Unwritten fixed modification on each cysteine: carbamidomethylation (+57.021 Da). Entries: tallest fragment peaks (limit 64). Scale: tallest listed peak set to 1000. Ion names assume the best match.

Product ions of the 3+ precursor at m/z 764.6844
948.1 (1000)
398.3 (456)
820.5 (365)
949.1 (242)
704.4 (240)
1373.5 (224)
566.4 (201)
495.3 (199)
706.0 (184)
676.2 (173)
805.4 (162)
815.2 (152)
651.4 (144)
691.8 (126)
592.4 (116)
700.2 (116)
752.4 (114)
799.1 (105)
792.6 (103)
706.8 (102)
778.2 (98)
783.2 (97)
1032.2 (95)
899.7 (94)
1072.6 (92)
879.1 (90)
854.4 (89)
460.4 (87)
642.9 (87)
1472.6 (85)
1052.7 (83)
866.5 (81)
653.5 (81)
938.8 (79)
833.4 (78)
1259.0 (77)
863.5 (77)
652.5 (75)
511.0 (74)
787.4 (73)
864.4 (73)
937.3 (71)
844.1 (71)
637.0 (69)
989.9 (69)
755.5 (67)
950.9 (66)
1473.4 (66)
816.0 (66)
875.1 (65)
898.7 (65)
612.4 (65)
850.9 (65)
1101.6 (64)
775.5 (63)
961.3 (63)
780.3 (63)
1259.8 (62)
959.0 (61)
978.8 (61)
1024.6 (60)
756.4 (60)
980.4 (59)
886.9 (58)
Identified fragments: 398.3 [y4], 566.4 [y6], 820.5 [y8], 460.4 [y9 2+], 899.7 [y16 2+], 495.3 [b6], 1373.5 [b13], 1472.6 [b14], 948.1 [b18 2+], 592.4 [b7-NH3], 704.4 [b8-H2O], 815.2 [b16-H3PO4 2+], 863.5 [b17-H3PO4 2+], 1024.6 [b21-H3PO4 2+]
Shortlist:
  AGAPVVNLEEDYDVSS[+79.9663]PAPGPK (toss-up, 60%)
  AGAPVVNLEEDYDVS[+79.9663]SPAPGPK (long shot, 30%)
Same sequence; the site is what is uncertain.
Observed mass: 2291.031 Da

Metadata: Phosphopeptide-enriched digests of Chlamydomonas cells analysed by LC-MS/MS on an LTQ Orbitrap. Experimental condition: organism: Chlamydomonas reinhardtii; material: cells; genotype: wild type; medium: photoautotrophic, nitrogen-deficient, air with 5% CO2. The peptides result from digestion with trypsin. Acquisition instrument: LTQ Orbitrap. Low-resolution MS/MS; allow 0.5 m/z on fragment masses.